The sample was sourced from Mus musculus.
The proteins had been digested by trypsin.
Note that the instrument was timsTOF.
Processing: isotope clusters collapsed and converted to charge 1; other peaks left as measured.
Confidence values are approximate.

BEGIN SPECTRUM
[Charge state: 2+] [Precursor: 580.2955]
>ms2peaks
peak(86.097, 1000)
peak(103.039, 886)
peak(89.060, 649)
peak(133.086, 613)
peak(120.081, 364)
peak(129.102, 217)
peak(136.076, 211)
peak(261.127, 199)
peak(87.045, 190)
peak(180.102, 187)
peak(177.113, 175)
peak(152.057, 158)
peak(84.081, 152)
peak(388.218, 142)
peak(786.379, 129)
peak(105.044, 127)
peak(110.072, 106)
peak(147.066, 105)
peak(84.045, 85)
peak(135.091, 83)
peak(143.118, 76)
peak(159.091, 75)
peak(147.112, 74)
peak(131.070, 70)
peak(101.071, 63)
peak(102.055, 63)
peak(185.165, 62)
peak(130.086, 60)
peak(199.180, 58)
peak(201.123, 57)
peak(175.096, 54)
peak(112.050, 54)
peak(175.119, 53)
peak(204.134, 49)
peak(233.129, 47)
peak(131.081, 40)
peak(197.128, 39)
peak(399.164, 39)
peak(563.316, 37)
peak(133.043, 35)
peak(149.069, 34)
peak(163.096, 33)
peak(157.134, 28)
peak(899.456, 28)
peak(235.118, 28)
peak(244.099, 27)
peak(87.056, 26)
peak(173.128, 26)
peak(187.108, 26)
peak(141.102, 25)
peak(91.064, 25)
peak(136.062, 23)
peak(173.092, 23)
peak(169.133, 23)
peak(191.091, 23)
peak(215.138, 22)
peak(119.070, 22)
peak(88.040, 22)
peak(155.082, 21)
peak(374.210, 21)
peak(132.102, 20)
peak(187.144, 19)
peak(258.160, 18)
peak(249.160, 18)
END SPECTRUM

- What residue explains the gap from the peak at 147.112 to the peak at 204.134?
  For a gap of 57.022, the match is glycine (G), with residue mass 57.021.

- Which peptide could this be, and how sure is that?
  * IM(ox)LPWDPSGK, probability 99%

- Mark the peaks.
  84.08 [immonium K-NH3]; 86.10 [immonium L/I]; 88.04 [immonium D]; 129.10 [y1-H2O]; 130.09 [y1-NH3]; 147.11 [y1]; 159.09 [immonium W]; 187.11 [y2-NH3]; 197.13 [b2-CH4SO]; 204.13 [y2]; 233.13 [a2]; 261.13 [b2]; 374.21 [b3]; 388.22 [y4]; 399.16 [int. PWD]; 786.38 [y7]; 899.46 [y8]

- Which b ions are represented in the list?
  b2 and b3.